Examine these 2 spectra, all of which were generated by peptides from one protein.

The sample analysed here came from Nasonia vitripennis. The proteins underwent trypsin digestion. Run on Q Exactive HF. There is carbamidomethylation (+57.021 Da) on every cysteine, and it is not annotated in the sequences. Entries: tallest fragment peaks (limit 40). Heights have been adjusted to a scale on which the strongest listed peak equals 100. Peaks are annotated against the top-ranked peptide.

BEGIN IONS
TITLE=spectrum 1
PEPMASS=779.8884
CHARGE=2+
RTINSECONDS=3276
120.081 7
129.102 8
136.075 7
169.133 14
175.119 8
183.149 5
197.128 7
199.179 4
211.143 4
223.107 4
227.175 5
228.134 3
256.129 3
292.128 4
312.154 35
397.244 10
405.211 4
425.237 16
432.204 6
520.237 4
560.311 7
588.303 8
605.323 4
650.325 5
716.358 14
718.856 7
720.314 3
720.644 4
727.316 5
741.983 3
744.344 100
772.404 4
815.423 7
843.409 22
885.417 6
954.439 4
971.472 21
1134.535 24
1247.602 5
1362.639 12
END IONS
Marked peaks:
175.119	y1 +R
432.204	y3 +PC
744.344	y7
843.409	y8 +V
971.472	y9 +Q
1134.535	y10 +Y
1247.602	y11 +L
1362.639	y12 +D
197.128	b2 +PV
312.154	b3 +D
425.237	b4 +L
588.303	b5 +Y
716.358	b6 +Q
815.423	b7 +V
727.316	y7-NH3
954.439	y9-NH3
169.133	a2
397.244	a4
228.134	QV internal
256.129	SAP internal
292.128	YQ internal
405.211	LYQ internal
520.237	DLYQ internal
136.075	imm. Y
Likeliest peptide: PVDLYQVPGSAPCR
Est. probability: 99%

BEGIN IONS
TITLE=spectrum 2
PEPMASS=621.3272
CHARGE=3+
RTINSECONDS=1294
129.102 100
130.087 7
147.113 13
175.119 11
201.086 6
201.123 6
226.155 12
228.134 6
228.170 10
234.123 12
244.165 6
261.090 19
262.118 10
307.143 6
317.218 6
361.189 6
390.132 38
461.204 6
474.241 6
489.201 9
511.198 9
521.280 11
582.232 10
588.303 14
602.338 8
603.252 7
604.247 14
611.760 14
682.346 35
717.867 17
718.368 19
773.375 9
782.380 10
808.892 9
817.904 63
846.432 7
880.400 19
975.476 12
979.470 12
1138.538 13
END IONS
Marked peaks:
147.113	y1 +K
317.218	y3 +GL
718.368	y7
846.432	y8 +Q
975.476	y9 +E
1138.538	y10 +Y
682.346	y12++ +PK
717.867	y13++ +A
782.380	y14++ +E
817.904	y15++ +A
588.303	y16+++ +K
228.170	b2 +VK
773.375	b14++
129.102	y1-H2O
130.087	y1-NH3
808.892	y15-H2O++
Likeliest peptide: VKAEAPKYEQTNGEGLK
Est. probability: 99%

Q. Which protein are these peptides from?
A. Uncharacterized protein (100114423, A0A7M6UDL5).

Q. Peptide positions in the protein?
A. PVDLYQVPGSAPCR (2-15), VKAEAPKYEQTNGEGLK (187-203).

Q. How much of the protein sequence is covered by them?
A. Sequence coverage is 14% (31 of 215 residues).